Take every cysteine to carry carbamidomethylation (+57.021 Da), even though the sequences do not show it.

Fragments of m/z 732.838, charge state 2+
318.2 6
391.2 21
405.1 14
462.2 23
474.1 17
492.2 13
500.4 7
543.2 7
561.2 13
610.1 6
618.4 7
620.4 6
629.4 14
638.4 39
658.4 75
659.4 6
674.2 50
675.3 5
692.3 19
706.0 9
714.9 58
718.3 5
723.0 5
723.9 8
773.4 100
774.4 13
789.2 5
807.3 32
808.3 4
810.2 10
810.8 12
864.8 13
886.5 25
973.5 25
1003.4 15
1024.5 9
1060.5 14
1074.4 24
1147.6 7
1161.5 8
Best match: [Acetyl]-M[Oxidation]QSSSLDPVASER, probability 0.99
Modified residues: acetylation on the N-terminus and oxidation on M1
Elemental formula: C58H97N17O25S
Source protein: Encapsulin nanocompartment protein Rv1762c (Rv1762c, O06797)
Measured neutral mass: 1463.661 Da
Order not fixed by the main ion series: P8-V9, E12-R13
Annotation: b2 at 318.2; y3 at 391.2; b3 at 405.1; y4 at 462.2; b4-H2O at 474.1; b4 at 492.2; y5-H2O at 543.2; b5-H2O at 561.2; y12-H2O(2+) at 629.4; y12(2+) at 638.4; y6 at 658.4; y6 13C at 659.4; b6-H2O at 674.2; b6 at 692.3; p-H2O(2+) at 723.9; y7 at 773.4; y7 13C at 774.4; b7-H2O at 789.2; b7 at 807.3; b7 13C at 808.3; y8 at 886.5; y9 at 973.5; b9 at 1003.4; y10 at 1060.5; b10 at 1074.4; y11 at 1147.6; b11 at 1161.5

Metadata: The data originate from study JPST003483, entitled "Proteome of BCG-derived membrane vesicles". Sampled organism(s): Mycobacterium tuberculosis variant bovis BCG. The sample: strain: BCG; material: membrane vesicles; extract: SDS-PAGE in-gel tryptic digest. Proteins were cut into peptides with trypsin. Acquisition was done on LTQ Orbitrap Velos Pro. MS2 resolution: low (0.5 m/z tolerance).